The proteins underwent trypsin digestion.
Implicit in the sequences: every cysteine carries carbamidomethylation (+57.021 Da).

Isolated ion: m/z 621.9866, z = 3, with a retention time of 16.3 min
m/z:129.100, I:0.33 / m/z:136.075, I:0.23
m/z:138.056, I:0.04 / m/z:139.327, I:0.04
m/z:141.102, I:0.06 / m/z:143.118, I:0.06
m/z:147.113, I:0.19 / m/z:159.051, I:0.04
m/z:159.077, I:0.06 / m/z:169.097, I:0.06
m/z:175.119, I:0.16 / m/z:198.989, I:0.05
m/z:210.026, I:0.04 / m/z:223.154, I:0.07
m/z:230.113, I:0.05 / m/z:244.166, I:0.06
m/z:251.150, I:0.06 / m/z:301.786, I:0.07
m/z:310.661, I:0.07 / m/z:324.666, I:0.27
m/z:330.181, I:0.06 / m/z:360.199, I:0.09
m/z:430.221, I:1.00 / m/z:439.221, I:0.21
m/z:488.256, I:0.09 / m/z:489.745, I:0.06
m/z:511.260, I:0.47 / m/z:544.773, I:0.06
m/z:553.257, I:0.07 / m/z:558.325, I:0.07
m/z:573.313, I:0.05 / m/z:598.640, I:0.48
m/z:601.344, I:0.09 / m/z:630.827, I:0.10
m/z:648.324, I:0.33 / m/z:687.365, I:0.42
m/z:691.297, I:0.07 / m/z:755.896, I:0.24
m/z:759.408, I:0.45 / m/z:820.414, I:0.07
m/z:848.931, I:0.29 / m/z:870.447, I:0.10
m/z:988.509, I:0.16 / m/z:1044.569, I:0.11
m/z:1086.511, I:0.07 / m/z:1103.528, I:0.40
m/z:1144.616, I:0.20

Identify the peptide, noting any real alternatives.
RAPGEHLDTQSALQANR (0.99)

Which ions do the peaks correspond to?
  175.12 y1
  324.67 b6++
  360.20 y3
  488.26 y4
  511.26 b5
  601.34 y5
  648.32 b6
  759.41 y7
  870.45 y8-NH3
  988.51 y9
  1086.51 y10-NH3
  1103.53 y10

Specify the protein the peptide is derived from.
Ankyrin repeat protein nuc-2 (SMACR_06722, A0A8S8ZSB0), residues 48 to 64.

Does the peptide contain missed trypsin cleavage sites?
The number of missed sites is 1: after R1.

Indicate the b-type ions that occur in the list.
b5 and b6.